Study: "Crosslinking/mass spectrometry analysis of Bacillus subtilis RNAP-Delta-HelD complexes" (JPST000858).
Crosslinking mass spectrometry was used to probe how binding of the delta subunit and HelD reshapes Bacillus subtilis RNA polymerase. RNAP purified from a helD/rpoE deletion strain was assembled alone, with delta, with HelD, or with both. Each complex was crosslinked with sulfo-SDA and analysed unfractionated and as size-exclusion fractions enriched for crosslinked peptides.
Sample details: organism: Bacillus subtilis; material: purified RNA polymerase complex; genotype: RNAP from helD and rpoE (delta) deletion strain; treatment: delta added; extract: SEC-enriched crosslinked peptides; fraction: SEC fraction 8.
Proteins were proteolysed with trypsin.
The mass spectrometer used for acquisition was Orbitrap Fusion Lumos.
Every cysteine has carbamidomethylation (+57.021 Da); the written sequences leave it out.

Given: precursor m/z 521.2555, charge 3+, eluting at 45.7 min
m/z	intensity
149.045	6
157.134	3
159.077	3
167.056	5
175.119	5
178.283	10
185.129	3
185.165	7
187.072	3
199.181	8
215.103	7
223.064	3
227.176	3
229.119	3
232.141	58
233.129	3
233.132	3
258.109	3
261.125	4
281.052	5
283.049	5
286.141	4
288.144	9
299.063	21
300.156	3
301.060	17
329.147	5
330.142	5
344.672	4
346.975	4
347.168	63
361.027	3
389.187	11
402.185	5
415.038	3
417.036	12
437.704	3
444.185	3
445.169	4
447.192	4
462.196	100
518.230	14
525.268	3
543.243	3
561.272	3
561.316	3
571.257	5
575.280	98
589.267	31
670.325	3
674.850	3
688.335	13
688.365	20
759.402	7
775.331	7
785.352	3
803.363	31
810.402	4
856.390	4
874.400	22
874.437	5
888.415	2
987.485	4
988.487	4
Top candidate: [Acetyl]-M[Oxidation]KALDADANANIEK
Conf.: good
Modifications: acetylation on the N-terminus and oxidation on M1; Molecular formula: C64H108N18O25S; Precursor mass error: -0.4 ppm; Backbone bonds with an ion: 4 of 13; Stretches of unproven order: M1-A3, L4-A6, N9-K14
Peak labels:
ion	m/z
y6	688.365
y7	759.402
y8	874.437
b3	389.187
b6	688.335
b6(2+)	344.672
b7	803.363
b7(2+)	402.185
b8	874.400
b8(2+)	437.704
b6-H2O	670.325
b7-H2O	785.352
b8-CH4SO	810.402
b8-H2O	856.390